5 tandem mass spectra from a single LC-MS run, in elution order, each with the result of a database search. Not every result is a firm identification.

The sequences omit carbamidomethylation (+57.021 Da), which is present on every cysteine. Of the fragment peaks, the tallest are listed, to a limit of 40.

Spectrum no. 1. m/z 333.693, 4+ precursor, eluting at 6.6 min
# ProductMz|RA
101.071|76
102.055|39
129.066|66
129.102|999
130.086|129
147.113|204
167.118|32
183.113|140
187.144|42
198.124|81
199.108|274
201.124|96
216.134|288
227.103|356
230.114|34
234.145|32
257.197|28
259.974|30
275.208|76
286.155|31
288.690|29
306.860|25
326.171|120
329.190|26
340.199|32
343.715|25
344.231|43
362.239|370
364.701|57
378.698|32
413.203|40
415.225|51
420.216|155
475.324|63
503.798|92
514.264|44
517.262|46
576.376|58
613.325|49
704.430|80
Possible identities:
1. PEVSSKGATISKK (firm, 99%)
Fragment matches:
internal-GA-CO: 101.071
imm E: 102.055
internal-GA: 129.066
y1-H2O: 129.102
y1-NH3: 130.086
y1: 147.113
internal-IS-H2O: 183.113
internal-SK-H2O: 198.124
a2: 199.108
internal-IS: 201.124
internal-SK: 216.134
b2: 227.103
internal-GAT: 230.114
y2-H2O: 257.197
y2: 275.208
y5(2+): 288.690
b3: 326.171
prec-H2O(4+): 329.190
y7-H2O(2+): 343.715
y3-H2O: 344.231
y3: 362.239
b8(2+): 378.698
b4: 413.203
b9-H2O(2+): 420.216
y4: 475.324
y10(2+): 503.798
y5: 576.376
y7: 704.430

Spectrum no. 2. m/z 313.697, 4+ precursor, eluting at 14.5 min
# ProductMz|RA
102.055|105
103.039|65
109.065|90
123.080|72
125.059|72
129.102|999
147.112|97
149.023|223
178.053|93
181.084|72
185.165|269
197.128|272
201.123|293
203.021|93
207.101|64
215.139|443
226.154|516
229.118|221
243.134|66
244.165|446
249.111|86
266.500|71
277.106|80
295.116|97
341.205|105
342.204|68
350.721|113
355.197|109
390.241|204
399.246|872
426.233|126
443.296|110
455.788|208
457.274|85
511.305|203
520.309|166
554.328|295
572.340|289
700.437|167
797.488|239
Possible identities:
1. LVELPKEAKPK (firm, 99%)
Fragment matches:
imm E: 102.055
y1-H2O: 129.102
y1: 147.112
a2: 185.165
internal-VE-CO: 201.123
internal-EL-CO: 215.139
y2-H2O: 226.154
internal-VE: 229.118
internal-EL: 243.134
y2: 244.165
y7(3+): 266.500
b3: 342.204
y6(2+): 350.721
internal-PKE: 355.197
y7-H2O(2+): 390.241
y7(2+): 399.246
internal-PKEA: 426.233
y4: 443.296
y8(2+): 455.788
internal-KEAK: 457.274
y9-H2O(2+): 511.305
y9(2+): 520.309
y5-H2O: 554.328
y5: 572.340
y6: 700.437
y7: 797.488

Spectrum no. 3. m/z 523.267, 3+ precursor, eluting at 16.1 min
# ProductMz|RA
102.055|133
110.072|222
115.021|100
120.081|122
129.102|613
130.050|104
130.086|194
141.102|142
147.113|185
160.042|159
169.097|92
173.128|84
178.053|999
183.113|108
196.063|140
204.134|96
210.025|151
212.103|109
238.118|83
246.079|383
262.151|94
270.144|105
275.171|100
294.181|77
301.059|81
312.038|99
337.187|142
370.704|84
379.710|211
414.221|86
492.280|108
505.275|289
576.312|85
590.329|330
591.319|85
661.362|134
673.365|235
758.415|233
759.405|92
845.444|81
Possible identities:
1. [Carbamyl]-SSGNAKIGHPAPNFK (good, 90%)
Fragment matches:
imm H: 110.072
imm F: 120.081
y1-H2O: 129.102
y1-NH3: 130.086
y1: 147.113
y2: 294.181
y6(2+): 337.187
y4: 505.275
y5: 576.312
y11(2+): 590.329
y6: 673.365

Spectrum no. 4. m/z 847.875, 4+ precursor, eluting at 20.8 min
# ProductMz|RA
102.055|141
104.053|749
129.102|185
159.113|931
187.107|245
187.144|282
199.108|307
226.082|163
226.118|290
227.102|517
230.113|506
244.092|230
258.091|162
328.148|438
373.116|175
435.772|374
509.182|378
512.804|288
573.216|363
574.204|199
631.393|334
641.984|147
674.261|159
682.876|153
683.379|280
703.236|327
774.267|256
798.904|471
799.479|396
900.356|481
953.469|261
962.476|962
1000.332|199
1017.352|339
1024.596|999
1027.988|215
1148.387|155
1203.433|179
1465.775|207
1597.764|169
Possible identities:
1. SVPCDSNEANEMMPETPTGDSDPQPAPKKMK (tentative, 60%)
Fragment matches:
imm E: 102.055
imm M: 104.053
y1-H2O: 129.102
a2: 159.113
b2: 187.107
internal-TP: 199.108
internal-NE-H2O: 226.082
internal-PQ: 226.118
internal-PE: 227.102
internal-NE: 244.092
internal-PC: 258.091
internal-PET: 328.148
internal-PCD: 373.116
y9(2+): 512.804
internal-PTGDSD: 573.216
y5: 631.393
y18(3+): 641.984
internal-PCDSNE: 703.236
y15(2+): 798.904
y7: 799.479
y18-H2O(2+): 953.469
y18(2+): 962.476
y9: 1024.596
y19(2+): 1027.988

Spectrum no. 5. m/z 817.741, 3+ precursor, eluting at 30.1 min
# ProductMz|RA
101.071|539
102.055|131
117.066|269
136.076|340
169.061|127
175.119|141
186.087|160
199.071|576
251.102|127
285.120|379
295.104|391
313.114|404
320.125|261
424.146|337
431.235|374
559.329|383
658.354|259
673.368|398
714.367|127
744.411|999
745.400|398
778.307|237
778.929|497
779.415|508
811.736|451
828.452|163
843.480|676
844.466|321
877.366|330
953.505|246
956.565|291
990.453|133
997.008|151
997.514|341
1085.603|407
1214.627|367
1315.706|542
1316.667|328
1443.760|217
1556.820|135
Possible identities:
1. QGGSQ[Deamidated]SSYVLQTEELVANKQQR (fair, 65%)
2. Q[Deamidated]GGSQSSYVLQTEELVANKQQR (speculative, 30%)
These differ only in where the modification sits.
Fragment matches (first sequence):
a1: 101.071
imm E: 102.055
imm Y: 136.076
b2-NH3: 169.061
y1: 175.119
b2: 186.087
internal-SY: 251.102
b4-NH3: 313.114
y3: 431.235
y4: 559.329
y11(2+): 658.354
y5: 673.368
y6: 744.411
b8-H2O: 778.307
y13(2+): 778.929
prec-H2O(3+): 811.736
y14(2+): 828.452
y7: 843.480
b9-H2O: 877.366
y16(2+): 953.505
y8: 956.565
b10-H2O: 990.453
y17(2+): 997.008
y17(2+) 13C: 997.514
y9: 1085.603
y10: 1214.627
y11: 1315.706
y12: 1443.760
y13: 1556.820

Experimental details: Sample organism: Homo sapiens. Sample details: material: ejaculated spermatozoa. For digestion, trypsin was used. Precursor fragmentation: HCD.